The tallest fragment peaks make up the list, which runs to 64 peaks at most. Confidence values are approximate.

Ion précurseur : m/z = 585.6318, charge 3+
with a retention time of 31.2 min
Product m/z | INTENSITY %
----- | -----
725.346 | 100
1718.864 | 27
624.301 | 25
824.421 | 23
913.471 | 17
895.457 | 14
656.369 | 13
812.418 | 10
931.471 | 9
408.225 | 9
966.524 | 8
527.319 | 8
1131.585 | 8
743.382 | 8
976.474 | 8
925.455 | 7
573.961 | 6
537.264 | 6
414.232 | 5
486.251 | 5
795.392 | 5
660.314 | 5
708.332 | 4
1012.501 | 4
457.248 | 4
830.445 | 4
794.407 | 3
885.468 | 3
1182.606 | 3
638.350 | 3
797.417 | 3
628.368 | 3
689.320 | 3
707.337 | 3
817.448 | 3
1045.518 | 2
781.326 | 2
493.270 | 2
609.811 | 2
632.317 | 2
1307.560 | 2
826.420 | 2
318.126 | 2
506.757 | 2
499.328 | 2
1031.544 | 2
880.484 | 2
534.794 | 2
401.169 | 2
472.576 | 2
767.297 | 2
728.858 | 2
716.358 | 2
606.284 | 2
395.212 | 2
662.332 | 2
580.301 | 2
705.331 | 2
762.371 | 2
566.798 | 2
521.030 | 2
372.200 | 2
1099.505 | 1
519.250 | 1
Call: GIKDIESSTVTSEFGGK
Probability correct: 99%
Elemental formula: C75H123N19O29 | Calculated mass: 1753.8734 Da | Share of listed intensity explained: 66% | Backbone bonds with an ion: 11 of 16 | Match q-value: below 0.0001 | Organism: Flavobacterium johnsoniae | Observed mass: 1753.874 Da | Stretches of unproven order: G1-K3, F14-K17
Ions assigned:
372.200 → b7^2
408.225 → y4
414.232 → b4
506.757 → y10^2
519.250 → y5-H2O
527.319 → b5
537.264 → y5
606.284 → y6-H2O
609.811 → b12^2
624.301 → y6
628.368 → a6
638.350 → b6-H2O
656.369 → b6
662.332 → y13-H2O^2
707.337 → y7-H2O
708.332 → y7-NH3
725.346 → y7
728.858 → y14^2
743.382 → b7
812.418 → b8-H2O
824.421 → y8
913.471 → b9-H2O
925.455 → y9
931.471 → b9
1012.501 → y10
1099.505 → y11
1131.585 → b11

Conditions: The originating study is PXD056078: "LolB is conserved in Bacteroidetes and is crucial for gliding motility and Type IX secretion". Sample origin: Flavobacterium johnsoniae. Outer membrane fractions of Flavobacterium johnsoniae wild type and lolA1 or lolB1 deletion strains grown in rich CYE medium were compared by label-free proteomics. The aim was to see which outer membrane proteins and lipoproteins, especially gliding and Type IX secretion components, depend on LolA1 and LolB1. Proteins were subjected to digestion with trypsin. Instrument = timsTOF Pro.